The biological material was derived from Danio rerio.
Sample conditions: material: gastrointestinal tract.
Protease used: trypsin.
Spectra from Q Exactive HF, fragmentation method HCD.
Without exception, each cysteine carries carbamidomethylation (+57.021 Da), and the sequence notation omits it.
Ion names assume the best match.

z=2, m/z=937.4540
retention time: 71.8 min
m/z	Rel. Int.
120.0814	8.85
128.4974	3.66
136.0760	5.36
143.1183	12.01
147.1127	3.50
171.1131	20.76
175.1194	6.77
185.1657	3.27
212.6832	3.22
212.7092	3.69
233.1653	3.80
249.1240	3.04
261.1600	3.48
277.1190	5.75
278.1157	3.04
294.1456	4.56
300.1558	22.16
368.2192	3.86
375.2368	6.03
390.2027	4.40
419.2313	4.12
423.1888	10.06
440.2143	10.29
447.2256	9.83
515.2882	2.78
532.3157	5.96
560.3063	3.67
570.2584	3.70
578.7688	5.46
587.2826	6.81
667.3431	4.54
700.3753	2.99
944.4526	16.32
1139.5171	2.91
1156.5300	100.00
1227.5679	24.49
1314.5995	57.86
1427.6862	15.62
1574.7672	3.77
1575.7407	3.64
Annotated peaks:
175.12 → y1 +R
375.24 → y3 +SL
667.34 → y5 +YE
944.45 → y7 +NY
1156.53 → y9 +PD
578.77 → y9++
1227.57 → y10 +A
1314.60 → y11 +S
1427.69 → y12 +L
1574.77 → y13 +F
171.11 → b2 +GL
300.16 → b3 +E
447.23 → b4 +F
560.31 → b5 +L
570.26 → y9-NH3++
700.38 → b7-H2O
143.12 → a2
419.23 → a4
532.32 → a5
233.17 → internal-FL-CO
249.12 → internal-EF-CO
261.16 → internal-FL
277.12 → internal-EF
278.12 → internal-NY
390.20 → internal-LEF
120.08 → immonium F
136.08 → immonium Y
Best match: GLEFLSAPDNYYESLR (very high, 99%)
Mods: none
Molecular formula: C85H124N20O28
Calculated mass: 1872.8894 Da
Explained intensity: 85%
Bond coverage: 10 of 15
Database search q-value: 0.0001
Neutral mass: 1872.893 Da
Order not shown by the fragments: G1-L2, P8-D9, N10-Y11, Y12-E13, S14-L15